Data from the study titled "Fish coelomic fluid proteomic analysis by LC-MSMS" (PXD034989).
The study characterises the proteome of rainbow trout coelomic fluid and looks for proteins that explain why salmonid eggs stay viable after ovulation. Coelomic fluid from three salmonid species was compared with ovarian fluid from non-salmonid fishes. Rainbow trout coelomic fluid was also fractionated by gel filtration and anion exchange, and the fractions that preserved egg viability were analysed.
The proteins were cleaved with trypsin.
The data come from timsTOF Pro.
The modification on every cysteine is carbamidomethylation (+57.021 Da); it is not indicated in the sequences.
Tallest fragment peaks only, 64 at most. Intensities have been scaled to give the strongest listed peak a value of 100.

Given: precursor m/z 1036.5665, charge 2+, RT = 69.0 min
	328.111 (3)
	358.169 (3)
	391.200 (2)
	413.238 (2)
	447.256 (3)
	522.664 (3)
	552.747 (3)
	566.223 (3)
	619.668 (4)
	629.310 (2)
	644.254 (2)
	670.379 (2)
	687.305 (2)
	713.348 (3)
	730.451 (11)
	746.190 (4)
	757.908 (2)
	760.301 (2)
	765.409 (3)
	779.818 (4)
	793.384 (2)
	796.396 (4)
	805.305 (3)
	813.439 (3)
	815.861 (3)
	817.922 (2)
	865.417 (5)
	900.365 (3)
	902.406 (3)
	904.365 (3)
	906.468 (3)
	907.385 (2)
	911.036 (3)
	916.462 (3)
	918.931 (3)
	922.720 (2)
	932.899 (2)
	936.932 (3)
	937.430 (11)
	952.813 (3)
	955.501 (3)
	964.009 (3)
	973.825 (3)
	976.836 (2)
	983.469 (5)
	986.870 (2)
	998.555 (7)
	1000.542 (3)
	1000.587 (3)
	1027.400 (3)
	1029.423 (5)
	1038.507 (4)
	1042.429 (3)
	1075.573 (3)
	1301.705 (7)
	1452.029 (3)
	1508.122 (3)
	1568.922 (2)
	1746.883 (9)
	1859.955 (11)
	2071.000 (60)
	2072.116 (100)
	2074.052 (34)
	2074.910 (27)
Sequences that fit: {"VLLQESTGGISQEAVLSNVK": 0.90}
Elemental formula: C89H154N24O32 | Calculated mass: 2071.1161 Da | Mass error: +1.1 ppm | Matched intensity: 36% | Neutral mass: 2071.118 Da
Labelled peaks:
	328.111 (3) [?]
	358.169 (3) [?]
	391.200 (2) [?]
	413.238 (2) [?]
	447.256 (3) [y4]
	522.664 (3) [?]
	552.747 (3) [?]
	566.223 (3) [?]
	619.668 (4) [?]
	629.310 (2) [?]
	644.254 (2) [?]
	670.379 (2) [b6]
	687.305 (2) [?]
	713.348 (3) [?]
	730.451 (11) [y7]
	746.190 (4) [?]
	757.908 (2) [?]
	760.301 (2) [?]
	765.409 (3) [?]
	779.818 (4) [?]
	793.384 (2) [?]
	796.396 (4) [?]
	805.305 (3) [?]
	813.439 (3) [?]
	815.861 (3) [?]
	817.922 (2) [?]
	865.417 (5) [y17-NH3++]
	900.365 (3) [?]
	902.406 (3) [?]
	904.365 (3) [?]
	906.468 (3) [?]
	907.385 (2) [?]
	911.036 (3) [?]
	916.462 (3) [?]
	918.931 (3) [?]
	922.720 (2) [?]
	932.899 (2) [?]
	936.932 (3) [?]
	937.430 (11) [?]
	952.813 (3) [?]
	955.501 (3) [?]
	964.009 (3) [?]
	973.825 (3) [?]
	976.836 (2) [?]
	983.469 (5) [?]
	986.870 (2) [?]
	998.555 (7) [b10]
	1000.542 (3) [?]
	1000.587 (3) [?]
	1027.400 (3) [?]
	1029.423 (5) [?]
	1038.507 (4) [?]
	1042.429 (3) [?]
	1075.573 (3) [?]
	1301.705 (7) [y13]
	1452.029 (3) [?]
	1508.122 (3) [?]
	1568.922 (2) [?]
	1746.883 (9) [y17]
	1859.955 (11) [y18]
	2071.000 (60) [?]
	2072.116 (100) [prec]
	2074.052 (34) [?]
	2074.910 (27) [?]